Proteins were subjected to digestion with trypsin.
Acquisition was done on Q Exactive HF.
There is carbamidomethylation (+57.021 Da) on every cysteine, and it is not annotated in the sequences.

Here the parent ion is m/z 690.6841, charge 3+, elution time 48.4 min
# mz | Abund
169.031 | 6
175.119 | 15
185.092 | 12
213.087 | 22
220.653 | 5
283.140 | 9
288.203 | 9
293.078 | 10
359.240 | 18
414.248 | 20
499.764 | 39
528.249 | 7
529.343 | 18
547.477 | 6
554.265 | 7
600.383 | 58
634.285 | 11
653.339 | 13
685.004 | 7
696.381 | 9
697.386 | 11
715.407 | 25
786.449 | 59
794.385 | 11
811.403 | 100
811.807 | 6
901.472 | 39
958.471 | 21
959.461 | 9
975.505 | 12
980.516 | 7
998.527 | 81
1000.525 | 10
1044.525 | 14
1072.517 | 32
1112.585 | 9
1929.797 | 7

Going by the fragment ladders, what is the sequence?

The neutral mass calculated from the precursor m/z 690.6841 and charge 3+ is 2069.030 Da.

y series | from C-terminus | start H2O + H+ (19.018):
y1 175.119: +156.101 = R
y2 288.203: +113.084 = L/I
y3 359.240: +71.037 = A
y 529.343: +170.103 = possibly A + V, or G + L/I (order not shown)
y 600.383: +71.040 = A
y 715.407: +115.024 = D
y 786.449: +71.042 = A
y 901.472: +115.023 = D
y 998.527: +97.055 = P
y 1112.585: +114.058 = N
Interval from the last y ion to the full peptide (MH+): 957.45 = a gap of unknown composition

b series, read from the N-terminus, beginning at a proton (1.007):
b 414.248: +413.241 = a gap of unknown composition
b 696.381: +282.133 = a gap of unknown composition
b 811.403: +115.022 = D
b 958.471: +147.068 = F
b 1072.517: +114.046 = N

Reading, N- to C-terminus: [gap 413.241][gap 282.133]DFNPDADA[gap 170.103]ALR (unresolved stretches are given as masses). Any L could be I.

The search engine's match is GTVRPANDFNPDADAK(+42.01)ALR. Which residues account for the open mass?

413.241 = GTVR (calculated 413.239)
282.133 = PAN (calculated 282.133)
170.103 = K(+42.01) (calculated 170.106)
Whole peptide: calculated 2069.029 Da, measured 2069.030.

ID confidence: very high
Interpreted peaks: y(1) at 175.119, y(2) at 288.203, y(3) at 359.240, y(4) at 529.343, y(5) at 600.383, y(6) at 715.407, y(7) at 786.449, y(8) at 901.472, y(9) at 998.527, y(9)^2 at 499.764, y(10) at 1112.585, b(4) at 414.248, b(7) at 696.381, b(8) at 811.403, b(9) at 958.471, b(10) at 1072.517, y(9)-H2O at 980.516, b(8)-NH3 at 794.385, b(10)-NH3^2 at 528.249, b(12)-NH3^2 at 634.285, a(10) at 1044.525, prec-NH3^3 at 685.004, internal-PD-CO at 185.092, internal-PD at 213.087, internal-PAN at 283.140